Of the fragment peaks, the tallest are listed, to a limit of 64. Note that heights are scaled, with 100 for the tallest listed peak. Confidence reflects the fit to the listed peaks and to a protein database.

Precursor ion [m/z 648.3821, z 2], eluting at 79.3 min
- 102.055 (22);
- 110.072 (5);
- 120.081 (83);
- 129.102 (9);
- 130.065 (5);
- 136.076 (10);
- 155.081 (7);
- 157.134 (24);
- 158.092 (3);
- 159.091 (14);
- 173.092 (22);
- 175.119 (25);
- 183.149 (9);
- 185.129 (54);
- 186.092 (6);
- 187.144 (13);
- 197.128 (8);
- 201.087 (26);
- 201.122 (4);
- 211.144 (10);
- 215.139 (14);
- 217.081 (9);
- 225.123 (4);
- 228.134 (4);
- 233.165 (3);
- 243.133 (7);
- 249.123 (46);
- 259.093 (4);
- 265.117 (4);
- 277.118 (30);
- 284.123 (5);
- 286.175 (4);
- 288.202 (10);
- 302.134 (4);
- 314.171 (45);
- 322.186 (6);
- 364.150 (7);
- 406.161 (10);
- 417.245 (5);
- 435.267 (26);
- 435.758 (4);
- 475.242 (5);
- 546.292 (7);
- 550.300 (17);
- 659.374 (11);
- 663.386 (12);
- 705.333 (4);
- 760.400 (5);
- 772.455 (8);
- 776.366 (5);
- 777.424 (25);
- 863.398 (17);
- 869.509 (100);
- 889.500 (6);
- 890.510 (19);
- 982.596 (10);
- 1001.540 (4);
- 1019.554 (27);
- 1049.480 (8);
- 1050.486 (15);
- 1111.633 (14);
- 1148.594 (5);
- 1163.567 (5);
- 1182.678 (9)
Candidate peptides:
* IAELPLIEELR (confidence 0.99)
Mods: none | Elemental formula: C59H102N14O18 | Mass error: -0.0 ppm | Cleavages seen: 10 of 10 | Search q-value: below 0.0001 | Observed mass: 1294.750 Da | Stretches of unproven order: none
Fragment assignments: y7 at 869.509; b2 at 185.129; b3 at 314.171; y1 at 175.119; a2 at 157.134; imm. E at 102.055; y9 at 1111.633; y5 at 659.374; y2 at 288.202; y8 at 982.596; y10 at 1182.678; y6 at 772.455; y4 at 546.292; y3 at 417.245; a3 at 286.175; y1-NH3 at 158.092

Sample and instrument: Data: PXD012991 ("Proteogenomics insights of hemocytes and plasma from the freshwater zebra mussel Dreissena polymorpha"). Sample origin: Dreissena polymorpha. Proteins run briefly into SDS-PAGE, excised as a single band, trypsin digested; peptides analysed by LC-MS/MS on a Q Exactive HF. Proteolysis: trypsin.